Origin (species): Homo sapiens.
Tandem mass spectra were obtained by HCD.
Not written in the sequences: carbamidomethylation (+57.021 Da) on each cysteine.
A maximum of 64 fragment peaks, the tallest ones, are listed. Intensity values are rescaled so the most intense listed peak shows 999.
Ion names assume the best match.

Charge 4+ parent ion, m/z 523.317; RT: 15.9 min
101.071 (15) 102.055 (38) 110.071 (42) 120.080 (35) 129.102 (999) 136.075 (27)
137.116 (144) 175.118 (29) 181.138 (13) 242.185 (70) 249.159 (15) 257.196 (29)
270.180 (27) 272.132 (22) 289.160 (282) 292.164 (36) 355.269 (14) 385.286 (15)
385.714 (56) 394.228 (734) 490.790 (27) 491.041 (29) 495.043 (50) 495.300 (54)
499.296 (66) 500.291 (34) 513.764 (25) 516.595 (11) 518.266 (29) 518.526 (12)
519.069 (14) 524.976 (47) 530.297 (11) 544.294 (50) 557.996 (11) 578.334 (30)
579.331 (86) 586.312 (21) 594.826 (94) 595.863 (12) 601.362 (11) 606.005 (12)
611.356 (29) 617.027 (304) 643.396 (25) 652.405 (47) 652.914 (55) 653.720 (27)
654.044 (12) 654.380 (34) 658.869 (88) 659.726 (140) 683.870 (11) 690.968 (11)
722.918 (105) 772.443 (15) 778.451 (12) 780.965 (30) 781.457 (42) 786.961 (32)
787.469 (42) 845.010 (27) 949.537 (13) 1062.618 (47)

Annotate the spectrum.
y1 +R = 175.118, y2 +N = 289.160, y6^2 = 394.228, y9^2 +GKD = 544.294, y10^2 +T = 594.826, y11^2 +K = 658.869, y12^2 +K = 722.918, y13^2 +K = 786.961, y13^3 = 524.976, y14^3 +Y = 579.331, y15^3 +L = 617.027, y16^3 +K = 659.726, y16^4 = 495.043, b2 +IK = 242.185, b3 +L = 355.269, b11^2 = 652.405, y2-NH3 = 272.132, y6-NH3^2 = 385.714, y10-NH3^2 = 586.312, y13-NH3^2 = 778.451, b11-H2O^2 = 643.396, int. KK = 257.196, int. YK = 292.164, int. KDVR = 499.296, Imm-Y = 136.075, y13^2 isotope = 787.469

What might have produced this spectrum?
IKLYKKKTGKDVRKDNR
Confidence: high